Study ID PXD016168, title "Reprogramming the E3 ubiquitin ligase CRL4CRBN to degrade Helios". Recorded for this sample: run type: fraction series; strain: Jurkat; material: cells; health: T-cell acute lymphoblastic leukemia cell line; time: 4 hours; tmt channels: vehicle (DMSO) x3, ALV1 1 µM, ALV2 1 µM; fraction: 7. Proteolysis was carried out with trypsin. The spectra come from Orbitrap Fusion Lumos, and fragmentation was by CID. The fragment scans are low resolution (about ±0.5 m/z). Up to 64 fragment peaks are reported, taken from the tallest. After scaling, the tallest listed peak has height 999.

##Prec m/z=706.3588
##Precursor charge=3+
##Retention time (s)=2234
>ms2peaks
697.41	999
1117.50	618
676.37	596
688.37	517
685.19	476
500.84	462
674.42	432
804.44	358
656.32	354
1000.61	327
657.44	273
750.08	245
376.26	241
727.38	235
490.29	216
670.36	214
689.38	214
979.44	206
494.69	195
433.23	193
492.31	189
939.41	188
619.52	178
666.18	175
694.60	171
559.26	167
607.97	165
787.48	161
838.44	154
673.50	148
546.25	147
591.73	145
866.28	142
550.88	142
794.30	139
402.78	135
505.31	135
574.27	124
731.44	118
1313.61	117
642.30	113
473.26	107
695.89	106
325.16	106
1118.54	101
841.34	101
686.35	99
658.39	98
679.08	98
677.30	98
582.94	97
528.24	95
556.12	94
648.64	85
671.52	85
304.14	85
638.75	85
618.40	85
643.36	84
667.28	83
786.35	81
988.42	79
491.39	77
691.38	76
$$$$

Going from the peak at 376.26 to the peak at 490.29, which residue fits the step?
Here the gap is 114.03, a match for asparagine (N) with its residue mass of 114.04.

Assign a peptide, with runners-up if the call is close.
[TMT6plex]-DDPVANM[Oxidation]EPVQGENK[TMT6plex]
Posterior probability: 99%

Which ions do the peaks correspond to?
376.26 (y(1)), 402.78 (y(5)^2+), 473.26 (y(2)-NH3), 490.29 (y(2)), 491.39 (y(2) iso1), 494.69 (b(7)^2+), 500.84 (y(7)^2+), 559.26 (b(8)^2+), 607.97 (b(9)^2+), 638.75 (y(9)^2+), 656.32 (b(4)), 676.37 (y(4)), 677.30 (y(4) iso1), 695.89 (y(10)^2+), 727.38 (b(5)), 731.44 (y(11)^2+), 750.08 (b(12)^2+), 804.44 (y(5)), 841.34 (b(6)), 988.42 (b(7)), 1000.61 (y(7)), 1117.50 (b(8)), 1118.54 (b(8) iso1), 1313.61 (b(10))

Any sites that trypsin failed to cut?
Missed cleavages: none.

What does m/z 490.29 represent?
The peak at m/z 490.29 is assigned to y(2), which represents the last 2 residues (NK), charge 1+.

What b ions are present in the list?
b4, b5, b6, b7, b8, b9, b10 and b12.

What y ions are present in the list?
y1, y2, y4, y5, y7, y9, y10 and y11.